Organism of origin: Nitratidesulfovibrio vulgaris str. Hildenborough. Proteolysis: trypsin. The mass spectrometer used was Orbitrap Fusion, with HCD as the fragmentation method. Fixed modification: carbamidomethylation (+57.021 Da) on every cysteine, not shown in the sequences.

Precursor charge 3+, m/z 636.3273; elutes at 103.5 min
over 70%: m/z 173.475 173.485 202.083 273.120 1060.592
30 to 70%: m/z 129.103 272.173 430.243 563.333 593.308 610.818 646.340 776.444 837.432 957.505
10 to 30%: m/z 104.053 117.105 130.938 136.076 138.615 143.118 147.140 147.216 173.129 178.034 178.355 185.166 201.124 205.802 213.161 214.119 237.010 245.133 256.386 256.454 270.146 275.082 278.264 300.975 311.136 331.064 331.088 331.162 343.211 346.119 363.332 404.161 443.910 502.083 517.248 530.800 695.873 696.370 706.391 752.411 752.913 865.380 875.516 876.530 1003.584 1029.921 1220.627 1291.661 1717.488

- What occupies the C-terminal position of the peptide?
  Arginine (R)

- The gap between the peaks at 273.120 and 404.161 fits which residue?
  Subtraction gives 131.041, which matches the residue mass of methionine (M) (131.040).

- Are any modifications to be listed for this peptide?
  No modifications to list.

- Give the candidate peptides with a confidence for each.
  SNAMLVACGGAVNVYKPR
Probability: 0.99

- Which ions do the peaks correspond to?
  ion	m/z
immonium M	104.053
immonium Y	136.076
int LV-CO	185.166
b2	202.083
int LV	213.161
int VN	214.119
int ML	245.133
y2	272.173
b3	273.120
int CGG	275.082
int ACGG	346.119
b4	404.161
b5	517.248
y10 2+	530.800
y4	563.333
y11 2+	610.818
y12 2+	646.340
y13 2+	695.873
y13 2+ isotope	696.370
y14 2+	752.411
y14 2+ isotope	752.913
y6	776.444
y7	875.516
y9	1003.584
y10	1060.592
y11	1220.627
y12	1291.661